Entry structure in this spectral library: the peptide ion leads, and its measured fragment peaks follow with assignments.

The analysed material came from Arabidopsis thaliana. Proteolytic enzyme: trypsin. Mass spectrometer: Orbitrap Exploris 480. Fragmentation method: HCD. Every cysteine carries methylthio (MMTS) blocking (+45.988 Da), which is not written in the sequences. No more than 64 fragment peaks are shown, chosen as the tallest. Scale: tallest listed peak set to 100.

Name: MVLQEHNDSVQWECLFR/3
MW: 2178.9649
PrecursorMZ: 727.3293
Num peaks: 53
120.081 8 imm(F)
129.103 6
130.066 8
132.082 6
155.076 5
158.101 29
159.092 36 imm(W)
175.119 22 y1
203.122 100 a2
227.289 32
227.305 22
231.117 39 b2
252.110 6 int HN
270.124 5
305.162 8 y2-NH3
309.078 5
322.189 14 y2
344.202 6 b3
403.677 7
435.274 11 y3
462.211 4
505.224 13 y7-H2O²⁺
530.945 5
567.036 5
584.268 45 y4
693.260 5
713.313 51 y5
715.311 7
781.839 5 y12-NH3²⁺
790.340 6 y12²⁺
806.342 7
824.360 13
899.392 96 y6
901.864 6
910.893 6
923.419 10
967.431 16 b8
975.439 16 y15²⁺
1009.447 9 y7-H2O
1010.432 19 y7-NH3
1027.456 41 y7
1036.458 20 b9-H2O
1052.480 7
1054.461 22 b9
1126.521 6 y8
1127.527 7 y8 iso1
1135.526 17 b10-H2O
1153.541 9 b10
1281.593 11 b11
1342.153 6
1442.616 13 y11
1643.393 6
1801.804 6
Reliability: 99%

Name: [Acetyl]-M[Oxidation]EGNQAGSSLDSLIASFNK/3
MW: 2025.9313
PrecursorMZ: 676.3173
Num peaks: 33
120.081 25 imm(F)
129.103 16 y1-H2O
130.086 11 y1-NH3
136.076 16
147.113 15 y1
159.092 10
173.129 11
190.054 96 b1
200.140 12
201.642 10
209.091 8
227.296 100
229.118 11 int LD
261.156 22 y2
283.104 12
287.328 9
291.676 7
316.153 11 int SLD
395.089 7
408.227 15 y3
411.163 9
424.839 8
495.257 41 y4
566.294 61 y5
618.220 15 b5
679.377 58 y6
689.257 22 b6
879.495 14 y8
994.522 31 y9
1083.968 8
1107.607 11 y10
1125.557 21
1214.085 8
Reliability: 99%

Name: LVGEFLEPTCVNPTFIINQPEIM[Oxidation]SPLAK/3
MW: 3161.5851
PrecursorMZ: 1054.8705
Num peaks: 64
120.081 38 imm(F)
129.102 6 y1-H2O
130.087 6 y1-NH3
132.077 7
133.065 9
147.114 6 y1
171.113 12
181.097 25
185.166 18 a2
213.160 6 b2
218.150 9 y2
227.103 8 int EP
227.292 51
227.308 10
243.109 13 int NQ
278.115 7
295.141 14
328.168 7 int PTF-H2O
334.140 11 int GEF
340.187 8 int LEP
346.179 10 int PTF
390.203 6 int EFL
399.225 7 b4
428.288 26 y4
447.225 14 int GEFL
459.261 8 int PTFI
501.271 16 y9²⁺
515.319 14 y5
518.297 6
544.192 7
560.312 9
561.218 24 int PTCVN
576.271 9
631.383 6 a6
659.379 13 b6
662.354 11 y6
675.334 12
689.352 9
741.308 14
760.430 7 a7
764.863 10
765.366 11
775.443 12 y7
788.419 38 b7
838.900 7
888.370 7
906.385 8
937.537 39 y9-CH4SO
1001.536 100 y9
1020.478 6
1048.570 6
1051.491 10
1112.569 14 y10-NH3
1129.594 6 y10
1135.525 12 b10
1179.637 17 y11-CH4SO
1234.589 13 b11
1243.644 29 y11
1331.613 6 b12-NH3
1339.698 7 y12-NH3
1348.634 29 b12
1356.721 19 y12
1470.795 6
1530.764 6
Reliability: 99%

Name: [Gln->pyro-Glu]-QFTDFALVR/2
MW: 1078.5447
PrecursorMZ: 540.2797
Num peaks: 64
120.081 42 imm(F)
129.066 3
133.087 5
142.098 2
145.098 2
153.066 2
157.109 2 y1-H2O
158.093 4 y1-NH3
171.077 8
175.120 60 y1
185.129 3 int AL
186.092 4
189.088 9 int TD-CO
199.072 5 int TD-H2O
213.161 3 int LV
217.083 28 int TD
217.096 2
219.114 3 int FA
227.296 16
231.114 37 a2
235.108 6 int DF-CO
257.162 10 y2-NH3
259.109 22 b2
263.104 2 int DF
274.188 39 y2
284.199 2 int ALV
303.194 2 y5²⁺
314.152 7
318.147 4
328.128 1
332.163 3 a3
332.200 2 int FAL
334.142 4 int DFA
342.146 16 b3-H2O
346.141 2 int FTD-H2O
352.235 1
360.157 21 b3
364.151 4 int FTD
370.246 4 y3-NH3
385.187 9
387.273 58 y3
402.227 2 y7-H2O²⁺
411.168 19
429.178 11
441.282 2 y4-NH3
447.223 2 int DFAL
457.173 26 b4-H2O
458.310 100 y4
475.184 35 b4
558.237 4
576.245 4
588.353 2 y5-NH3
594.258 6 a5
604.242 4 b5-H2O
605.379 92 y5
615.361 2
622.252 10 b5
675.280 3 b6-H2O
693.291 2 b6
702.396 5 y6-H2O
720.406 55 y6
730.389 2
803.446 5 y7-H2O
821.453 14 y7
Reliability: 99%

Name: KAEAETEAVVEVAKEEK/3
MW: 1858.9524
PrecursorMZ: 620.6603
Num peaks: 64
120.081 5
129.103 73 y1-H2O
130.087 10 y1-NH3
147.113 15 y1
171.150 6
200.140 16 b2
201.088 8 int AE
201.124 9 int VE-CO
227.285 5
227.301 17
229.119 15 int VE
231.099 5 int ET
258.145 11 y2-H2O
276.156 15 y2
302.136 5 int AET
311.173 5 b3-H2O
328.188 6 int VVE
329.184 6 b3
352.204 5 y6²⁺
371.176 13 b7-H2O²⁺
380.180 10 b7²⁺
387.189 12 y3-H2O
399.225 5 int EAVV
405.198 10 y3
407.721 7 y7-H2O²⁺
415.699 16 b8²⁺
416.726 11 y7²⁺
428.253 7 int EVAK
465.235 5 b9²⁺
466.260 25 y8²⁺
515.795 6 y9²⁺
529.264 10 b5
533.295 17 y4
539.282 5
551.314 5 y10²⁺
557.295 10
604.332 40 y5
612.301 9 b6-H2O
614.984 9 p-NH3³⁺
630.311 12 b6
656.366 9
686.335 5
703.400 46 y6
741.344 6 b7-H2O
742.333 5 b7-NH3
759.354 52 b7
785.404 6
802.396 6 a8
812.384 8 b8-H2O
813.366 8 b8-NH3
814.437 16 y7-H2O
830.391 100 b8
830.919 5 y15²⁺
832.445 80 y7
866.438 6 y16²⁺
901.464 6 a9
911.451 8 b9-H2O
929.461 76 b9
931.514 79 y8
1028.526 10 b10
1030.582 17 y9
1101.621 9 y10
1157.576 10 b11
1230.659 5 y11
Reliability: 99%